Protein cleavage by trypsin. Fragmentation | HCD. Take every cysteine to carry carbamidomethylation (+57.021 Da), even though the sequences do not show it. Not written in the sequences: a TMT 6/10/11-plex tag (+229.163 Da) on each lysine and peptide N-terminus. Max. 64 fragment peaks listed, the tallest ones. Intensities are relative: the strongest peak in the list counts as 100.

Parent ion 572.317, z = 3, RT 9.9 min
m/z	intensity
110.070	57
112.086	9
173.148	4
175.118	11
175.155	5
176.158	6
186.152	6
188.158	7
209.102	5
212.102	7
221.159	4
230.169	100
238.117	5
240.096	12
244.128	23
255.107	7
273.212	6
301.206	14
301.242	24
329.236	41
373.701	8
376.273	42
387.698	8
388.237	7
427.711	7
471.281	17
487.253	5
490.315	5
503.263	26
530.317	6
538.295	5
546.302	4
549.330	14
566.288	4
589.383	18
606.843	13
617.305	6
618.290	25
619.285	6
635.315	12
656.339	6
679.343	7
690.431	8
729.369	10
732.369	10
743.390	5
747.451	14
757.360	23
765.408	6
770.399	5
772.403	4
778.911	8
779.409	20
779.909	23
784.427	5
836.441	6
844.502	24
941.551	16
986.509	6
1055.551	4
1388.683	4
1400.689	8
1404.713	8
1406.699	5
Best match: ASN[Deamidated]DRPPGTGGVK
Est. probability: 99%
Mods: deamidation on N3 | Molecular formula: C67[13C]8H125N19[15N]2O24 | Explained intensity: 47% | Cleavages seen: 10 of 12 | Measured neutral mass: 1713.929 Da | Order not shown by the fragments: G10-V12
Annotated peaks:
376.273 → y1
589.383 → y4
690.431 → y5
747.451 → y6
844.502 → y7
941.551 → y8
471.281 → y8(2+)
549.330 → y9(2+)
606.843 → y10(2+)
301.206 → b1
388.237 → b2
503.263 → b3
618.290 → b4
387.698 → b5(2+)
757.360 → b5-NH3
427.711 → b6-NH3(2+)
273.212 → a1
112.086 → immonium R-NH3
230.169 → tag ion